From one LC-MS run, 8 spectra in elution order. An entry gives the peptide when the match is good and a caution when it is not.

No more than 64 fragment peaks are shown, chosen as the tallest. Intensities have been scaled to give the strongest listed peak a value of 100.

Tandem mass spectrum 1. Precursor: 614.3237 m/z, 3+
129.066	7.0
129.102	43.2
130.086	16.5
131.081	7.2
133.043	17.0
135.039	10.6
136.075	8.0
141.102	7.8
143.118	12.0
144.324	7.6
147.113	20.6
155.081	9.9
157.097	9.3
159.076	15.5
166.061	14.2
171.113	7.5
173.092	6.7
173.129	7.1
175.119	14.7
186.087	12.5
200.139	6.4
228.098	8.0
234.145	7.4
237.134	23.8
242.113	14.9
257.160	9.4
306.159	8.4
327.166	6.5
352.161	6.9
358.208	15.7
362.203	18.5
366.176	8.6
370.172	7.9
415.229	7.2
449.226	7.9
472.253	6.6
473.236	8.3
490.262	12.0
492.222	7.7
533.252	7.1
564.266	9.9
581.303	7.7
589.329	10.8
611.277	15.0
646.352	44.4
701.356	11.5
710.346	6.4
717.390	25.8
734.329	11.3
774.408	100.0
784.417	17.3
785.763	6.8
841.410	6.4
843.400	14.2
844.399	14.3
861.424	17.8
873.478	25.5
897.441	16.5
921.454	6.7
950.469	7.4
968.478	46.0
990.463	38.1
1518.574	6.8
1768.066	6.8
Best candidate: KTGAPGSPGSGAVGAGVQGSAK - 0.90
Fragment matches:
129.066	7.0 (GA internal)
129.102	43.2 (y1-H2O)
130.086	16.5 (y1-NH3)
131.081	7.2 (TG-CO internal)
133.043	17.0 (?)
135.039	10.6 (?)
136.075	8.0 (?)
141.102	7.8 (?)
143.118	12.0 (AV-CO internal)
144.324	7.6 (?)
147.113	20.6 (y1)
155.081	9.9 (PG internal)
157.097	9.3 (VG internal)
159.076	15.5 (TG internal)
166.061	14.2 (?)
171.113	7.5 (AV internal)
173.092	6.7 (y4-NH3++)
173.129	7.1 (?)
175.119	14.7 (?)
186.087	12.5 (QG internal)
200.139	6.4 (y2-H2O)
228.098	8.0 (?)
234.145	7.4 (?)
237.134	23.8 (?)
242.113	14.9 (PGS internal)
257.160	9.4 (?)
306.159	8.4 (?)
327.166	6.5 (TGAP internal)
352.161	6.9 (?)
358.208	15.7 (b4)
362.203	18.5 (y4)
366.176	8.6 (?)
370.172	7.9 (PGSGA internal)
415.229	7.2 (?)
449.226	7.9 (b11++)
472.253	6.6 (y5-H2O)
473.236	8.3 (y5-NH3)
490.262	12.0 (y5)
492.222	7.7 (?)
533.252	7.1 (?)
564.266	9.9 (?)
581.303	7.7 (b7-H2O)
589.329	10.8 (y6)
611.277	15.0 (?)
646.352	44.4 (y7)
701.356	11.5 (?)
710.346	6.4 (?)
717.390	25.8 (y8)
734.329	11.3 (?)
774.408	100.0 (y9)
784.417	17.3 (?)
785.763	6.8 (?)
841.410	6.4 (?)
843.400	14.2 (?)
844.399	14.3 (?)
861.424	17.8 (?)
873.478	25.5 (y10)
897.441	16.5 (b11)
921.454	6.7 (?)
950.469	7.4 (b12-H2O)
968.478	46.0 (b12)
990.463	38.1 (?)
1518.574	6.8 (?)
1768.066	6.8 (?)

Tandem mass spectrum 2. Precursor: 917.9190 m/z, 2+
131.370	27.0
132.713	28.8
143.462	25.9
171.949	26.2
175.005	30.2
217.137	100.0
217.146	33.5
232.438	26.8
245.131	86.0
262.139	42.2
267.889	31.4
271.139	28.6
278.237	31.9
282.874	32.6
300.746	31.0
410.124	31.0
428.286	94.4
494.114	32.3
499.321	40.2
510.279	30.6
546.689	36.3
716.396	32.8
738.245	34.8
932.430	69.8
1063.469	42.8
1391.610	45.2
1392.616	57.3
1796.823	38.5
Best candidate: MLAQAQEMGEQENIDK - 0.90
Fragment matches:
131.370	27.0 (?)
132.713	28.8 (?)
143.462	25.9 (?)
171.949	26.2 (?)
175.005	30.2 (?)
217.137	100.0 (a2)
217.146	33.5 (?)
232.438	26.8 (?)
245.131	86.0 (b2)
262.139	42.2 (y2)
267.889	31.4 (?)
271.139	28.6 (AQA internal)
278.237	31.9 (?)
282.874	32.6 (?)
300.746	31.0 (?)
410.124	31.0 (?)
428.286	94.4 (?)
494.114	32.3 (?)
499.321	40.2 (?)
510.279	30.6 (?)
546.689	36.3 (?)
716.396	32.8 (?)
738.245	34.8 (?)
932.430	69.8 (y8)
1063.469	42.8 (y9)
1391.610	45.2 (y12)
1392.616	57.3 (y12 M+1)
1796.823	38.5 (?)

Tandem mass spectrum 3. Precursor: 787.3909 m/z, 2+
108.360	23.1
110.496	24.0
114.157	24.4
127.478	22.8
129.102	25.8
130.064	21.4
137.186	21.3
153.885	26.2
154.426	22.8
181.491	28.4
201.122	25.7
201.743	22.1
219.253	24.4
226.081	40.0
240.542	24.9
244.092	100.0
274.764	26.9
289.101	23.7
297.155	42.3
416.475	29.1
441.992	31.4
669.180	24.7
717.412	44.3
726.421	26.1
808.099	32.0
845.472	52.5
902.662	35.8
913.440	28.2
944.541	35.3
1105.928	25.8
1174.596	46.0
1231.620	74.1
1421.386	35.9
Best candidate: ENVGDDVQTDQLIK - 0.90
Fragment matches:
108.360	23.1 (?)
110.496	24.0 (?)
114.157	24.4 (?)
127.478	22.8 (?)
129.102	25.8 (y1-H2O)
130.064	21.4 (?)
137.186	21.3 (?)
153.885	26.2 (?)
154.426	22.8 (?)
181.491	28.4 (?)
201.122	25.7 (?)
201.743	22.1 (?)
219.253	24.4 (?)
226.081	40.0 (b2-H2O)
240.542	24.9 (?)
244.092	100.0 (b2)
274.764	26.9 (?)
289.101	23.7 (?)
297.155	42.3 (?)
416.475	29.1 (?)
441.992	31.4 (?)
669.180	24.7 (?)
717.412	44.3 (y6)
726.421	26.1 (?)
808.099	32.0 (?)
845.472	52.5 (y7)
902.662	35.8 (?)
913.440	28.2 (?)
944.541	35.3 (y8)
1105.928	25.8 (?)
1174.596	46.0 (y10)
1231.620	74.1 (y11)
1421.386	35.9 (?)

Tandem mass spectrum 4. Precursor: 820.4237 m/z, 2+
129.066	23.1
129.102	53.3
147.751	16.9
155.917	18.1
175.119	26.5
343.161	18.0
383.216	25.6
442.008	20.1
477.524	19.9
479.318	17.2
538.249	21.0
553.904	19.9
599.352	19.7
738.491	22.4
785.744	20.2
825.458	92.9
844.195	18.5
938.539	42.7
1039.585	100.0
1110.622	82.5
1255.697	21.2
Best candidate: GAGTNEATITEVLAHR - 0.90
Fragment matches:
129.066	23.1 (b2)
129.102	53.3 (?)
147.751	16.9 (?)
155.917	18.1 (?)
175.119	26.5 (y1)
343.161	18.0 (?)
383.216	25.6 (y3)
442.008	20.1 (?)
477.524	19.9 (?)
479.318	17.2 (?)
538.249	21.0 (?)
553.904	19.9 (?)
599.352	19.7 (?)
738.491	22.4 (?)
785.744	20.2 (?)
825.458	92.9 (y7)
844.195	18.5 (?)
938.539	42.7 (y8)
1039.585	100.0 (y9)
1110.622	82.5 (y10)
1255.697	21.2 (?)

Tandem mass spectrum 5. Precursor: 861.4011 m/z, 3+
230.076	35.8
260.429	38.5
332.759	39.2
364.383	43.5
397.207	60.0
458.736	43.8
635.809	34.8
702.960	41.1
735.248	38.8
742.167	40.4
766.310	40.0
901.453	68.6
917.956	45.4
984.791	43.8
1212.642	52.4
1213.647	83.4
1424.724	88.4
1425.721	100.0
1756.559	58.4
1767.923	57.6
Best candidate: ASDNPALDNMEPDPTIFC[Carbamidomethyl]TAFKK - 0.60
Fragment matches:
230.076	35.8 (?)
260.429	38.5 (?)
332.759	39.2 (?)
364.383	43.5 (?)
397.207	60.0 (?)
458.736	43.8 (?)
635.809	34.8 (?)
702.960	41.1 (?)
735.248	38.8 (?)
742.167	40.4 (?)
766.310	40.0 (?)
901.453	68.6 (y7)
917.956	45.4 (?)
984.791	43.8 (?)
1212.642	52.4 (y10)
1213.647	83.4 (?)
1424.724	88.4 (y12)
1425.721	100.0 (y12 M+1)
1756.559	58.4 (?)
1767.923	57.6 (?)

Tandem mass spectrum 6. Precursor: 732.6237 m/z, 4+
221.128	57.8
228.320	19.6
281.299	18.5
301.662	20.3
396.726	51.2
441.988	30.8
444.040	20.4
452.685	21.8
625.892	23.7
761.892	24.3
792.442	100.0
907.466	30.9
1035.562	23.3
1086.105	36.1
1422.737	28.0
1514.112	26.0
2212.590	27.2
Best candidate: TFDSFC[Carbamidomethyl]PLGPALVTTDAVKDPHNLGVR - 0.60
Fragment matches:
221.128	57.8 (a2)
228.320	19.6 (?)
281.299	18.5 (?)
301.662	20.3 (?)
396.726	51.2 (y7++)
441.988	30.8 (?)
444.040	20.4 (?)
452.685	21.8 (?)
625.892	23.7 (?)
761.892	24.3 (y14++)
792.442	100.0 (y7)
907.466	30.9 (y8)
1035.562	23.3 (y9)
1086.105	36.1 (?)
1422.737	28.0 (?)
1514.112	26.0 (?)
2212.590	27.2 (?)

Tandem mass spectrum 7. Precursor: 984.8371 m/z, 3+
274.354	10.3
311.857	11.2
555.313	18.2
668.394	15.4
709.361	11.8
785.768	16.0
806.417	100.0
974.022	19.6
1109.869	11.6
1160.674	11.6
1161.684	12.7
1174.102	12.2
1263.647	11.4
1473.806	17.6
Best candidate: TITEYATEVWGVEPTDLKIPPPNEPR - 0.60
Fragment matches:
274.354	10.3 (?)
311.857	11.2 (?)
555.313	18.2 (PTDLK internal)
668.394	15.4 (PTDLKI internal)
709.361	11.8 (y6)
785.768	16.0 (?)
806.417	100.0 (y7)
974.022	19.6 (?)
1109.869	11.6 (?)
1160.674	11.6 (y10)
1161.684	12.7 (y10 M+1)
1174.102	12.2 (?)
1263.647	11.4 (?)
1473.806	17.6 (y13)

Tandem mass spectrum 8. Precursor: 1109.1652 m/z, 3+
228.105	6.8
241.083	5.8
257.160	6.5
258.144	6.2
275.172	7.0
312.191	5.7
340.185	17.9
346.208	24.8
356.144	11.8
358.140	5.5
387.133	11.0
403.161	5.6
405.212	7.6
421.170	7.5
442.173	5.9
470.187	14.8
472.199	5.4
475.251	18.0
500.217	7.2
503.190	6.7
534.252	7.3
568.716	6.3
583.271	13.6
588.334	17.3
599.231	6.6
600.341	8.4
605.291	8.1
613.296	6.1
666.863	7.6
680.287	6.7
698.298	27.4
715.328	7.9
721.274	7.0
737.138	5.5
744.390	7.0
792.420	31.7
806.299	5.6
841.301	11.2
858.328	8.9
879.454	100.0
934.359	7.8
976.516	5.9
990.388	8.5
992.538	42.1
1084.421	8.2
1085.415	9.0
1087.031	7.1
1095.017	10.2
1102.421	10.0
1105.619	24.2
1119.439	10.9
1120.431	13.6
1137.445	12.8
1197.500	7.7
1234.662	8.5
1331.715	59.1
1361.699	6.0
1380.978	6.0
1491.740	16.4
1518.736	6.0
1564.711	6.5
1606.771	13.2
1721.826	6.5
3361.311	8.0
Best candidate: GFTDADNTWEPEENLDC[Carbamidomethyl]PELISGFLEAQK - 0.99
Fragment matches:
228.105	6.8 (?)
241.083	5.8 (?)
257.160	6.5 (y2-H2O)
258.144	6.2 (y2-NH3)
275.172	7.0 (y2)
312.191	5.7 (?)
340.185	17.9 (PEL internal)
346.208	24.8 (y3)
356.144	11.8 (EPE internal)
358.140	5.5 (?)
387.133	11.0 (C[Carbamidomethyl]PE internal)
403.161	5.6 (b4-H2O)
405.212	7.6 (ISGF internal)
421.170	7.5 (b4)
442.173	5.9 (?)
470.187	14.8 (PEEN internal)
472.199	5.4 (ENLD internal)
475.251	18.0 (y4)
500.217	7.2 (C[Carbamidomethyl]PEL internal)
503.190	6.7 (NLDC[Carbamidomethyl] internal)
534.252	7.3 (?)
568.716	6.3 (?)
583.271	13.6 (PEENL internal)
588.334	17.3 (y5)
599.231	6.6 (?)
600.341	8.4 (?)
605.291	8.1 (?)
613.296	6.1 (?)
666.863	7.6 (?)
680.287	6.7 (?)
698.298	27.4 (PEENLD internal)
715.328	7.9 (?)
721.274	7.0 (b7)
737.138	5.5 (?)
744.390	7.0 (?)
792.420	31.7 (y7)
806.299	5.6 (?)
841.301	11.2 (?)
858.328	8.9 (?)
879.454	100.0 (y8)
934.359	7.8 (?)
976.516	5.9 (?)
990.388	8.5 (b9-H2O)
992.538	42.1 (y9)
1084.421	8.2 (?)
1085.415	9.0 (?)
1087.031	7.1 (?)
1095.017	10.2 (y19++)
1102.421	10.0 (?)
1105.619	24.2 (y10)
1119.439	10.9 (b10-H2O)
1120.431	13.6 (?)
1137.445	12.8 (b10)
1197.500	7.7 (?)
1234.662	8.5 (y11)
1331.715	59.1 (y12)
1361.699	6.0 (?)
1380.978	6.0 (?)
1491.740	16.4 (y13)
1518.736	6.0 (?)
1564.711	6.5 (?)
1606.771	13.2 (y14)
1721.826	6.5 (?)
3361.311	8.0 (?)

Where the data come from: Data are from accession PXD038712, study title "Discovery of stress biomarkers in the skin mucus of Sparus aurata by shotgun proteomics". Sample from Sparus aurata. Sample details: material: skin mucus; treatment: hypoxia. The proteins were cleaved with trypsin. The instrument in this experiment was Q Exactive.